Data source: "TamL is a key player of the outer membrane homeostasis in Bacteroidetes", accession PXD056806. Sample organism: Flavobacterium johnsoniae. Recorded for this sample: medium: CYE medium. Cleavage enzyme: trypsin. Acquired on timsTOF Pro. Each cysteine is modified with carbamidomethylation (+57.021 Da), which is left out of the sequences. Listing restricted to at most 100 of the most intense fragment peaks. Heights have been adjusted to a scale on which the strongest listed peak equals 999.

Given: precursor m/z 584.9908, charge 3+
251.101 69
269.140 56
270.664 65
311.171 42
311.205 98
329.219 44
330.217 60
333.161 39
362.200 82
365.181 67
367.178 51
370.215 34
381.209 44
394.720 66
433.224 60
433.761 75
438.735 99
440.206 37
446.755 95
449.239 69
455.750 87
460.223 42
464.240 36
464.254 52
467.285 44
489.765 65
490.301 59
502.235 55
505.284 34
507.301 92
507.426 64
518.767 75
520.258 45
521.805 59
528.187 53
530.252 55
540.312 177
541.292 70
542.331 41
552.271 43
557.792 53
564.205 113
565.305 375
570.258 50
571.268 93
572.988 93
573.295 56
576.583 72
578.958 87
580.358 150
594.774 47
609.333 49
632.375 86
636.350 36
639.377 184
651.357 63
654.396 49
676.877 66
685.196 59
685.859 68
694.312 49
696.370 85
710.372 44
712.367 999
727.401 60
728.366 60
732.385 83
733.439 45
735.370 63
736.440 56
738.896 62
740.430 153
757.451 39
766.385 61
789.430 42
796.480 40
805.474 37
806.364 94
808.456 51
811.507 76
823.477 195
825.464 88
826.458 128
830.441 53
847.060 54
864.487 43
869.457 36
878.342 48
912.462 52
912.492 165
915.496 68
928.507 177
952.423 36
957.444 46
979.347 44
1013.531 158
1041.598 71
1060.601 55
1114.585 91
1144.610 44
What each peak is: 365.181 -> y3 +MSK; 464.254 -> y4 +V; 565.305 -> y5 +T; 712.367 -> y6 +F; 825.464 -> y7 +I; 912.492 -> y8 +S; 1013.531 -> y9 +T; 1114.585 -> y10 +T; 557.792 -> y10++; 329.219 -> b3 +SKL; 540.312 -> b5 +PN; 270.664 -> b5++; 639.377 -> b6 +V; 740.430 -> b7 +T; 928.507 -> b9 +TS; 1041.598 -> b10 +I; 311.205 -> b3-H2O; 362.200 -> b7-NH3++; 823.477 -> b8-H2O; 455.750 -> b9-H2O++; 636.350 -> b12-H2O++; 311.171 -> internal-PNV; 449.239 -> internal-TSIF
Candidate: SKLPNVTTSIFTVMSK
Probability: 99%
Elemental formula: C78H133N19O24S | Theoretical neutral mass: 1751.9492 Da | Intensity explained: 43% | Protein: Methionine aminotransferase (SAMN05444388_102647, A0A1M5JR32) | Species: Flavobacterium johnsoniae | Observed mass: 1751.951 Da | Order not shown by the fragments: S1-L3, P4-N5, M14-K16